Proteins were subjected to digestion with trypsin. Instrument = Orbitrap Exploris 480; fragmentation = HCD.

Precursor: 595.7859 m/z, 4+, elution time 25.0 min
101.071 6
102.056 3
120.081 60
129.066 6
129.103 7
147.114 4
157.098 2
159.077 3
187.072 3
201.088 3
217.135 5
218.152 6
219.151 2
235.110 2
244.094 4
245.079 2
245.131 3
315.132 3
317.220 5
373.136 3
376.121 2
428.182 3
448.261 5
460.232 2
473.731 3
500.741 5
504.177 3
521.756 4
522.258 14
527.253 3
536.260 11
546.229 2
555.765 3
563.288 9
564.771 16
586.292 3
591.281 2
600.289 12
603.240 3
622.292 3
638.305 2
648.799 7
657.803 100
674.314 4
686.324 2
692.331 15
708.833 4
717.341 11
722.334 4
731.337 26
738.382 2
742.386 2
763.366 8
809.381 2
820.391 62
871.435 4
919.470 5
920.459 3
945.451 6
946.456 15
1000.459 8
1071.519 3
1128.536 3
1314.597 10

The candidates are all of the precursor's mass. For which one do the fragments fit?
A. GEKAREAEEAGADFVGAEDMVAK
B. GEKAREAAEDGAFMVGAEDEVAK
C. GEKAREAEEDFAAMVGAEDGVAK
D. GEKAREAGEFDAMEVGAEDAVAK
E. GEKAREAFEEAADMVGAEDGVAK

GEKAREAEEAGADFVGAEDMVAK, choice A. b and y ions with a match: 23 for A, 5 for B, 8 for C, 5 for D and 5 for E.

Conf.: 0.99
Peak annotations: 147.114 (y1), 218.152 (y2), 317.220 (y3), 448.261 (y4), 563.288 (y5), 692.331 (y6), 763.366 (y7), 820.391 (y8), 460.232 (y9 2+), 591.281 (y11 2+), 187.072 (b2), 742.386 (b7), 871.435 (b8), 500.741 (b9 2+), 1071.519 (b10), 536.260 (b10 2+), 1128.536 (b11), 564.771 (b11 2+), 600.289 (b12 2+), 1314.597 (b13), 657.803 (b13 2+), 731.337 (b14 2+), 809.381 (b16 2+), 129.103 (y1-H2O), 527.253 (b10-H2O 2+), 555.765 (b11-H2O 2+), 648.799 (b13-H2O 2+), 722.334 (b14-H2O 2+), 159.077 (a2), 101.071 (int AG-CO), 129.066 (int AG), 157.098 (int VG), 201.088 (int EA), 244.094 (int GAD), 245.079 (int ED), 315.132 (int AGAD), 373.136 (int GAED), 376.121 (int EDM), 102.056 (E immonium), 120.081 (F immonium)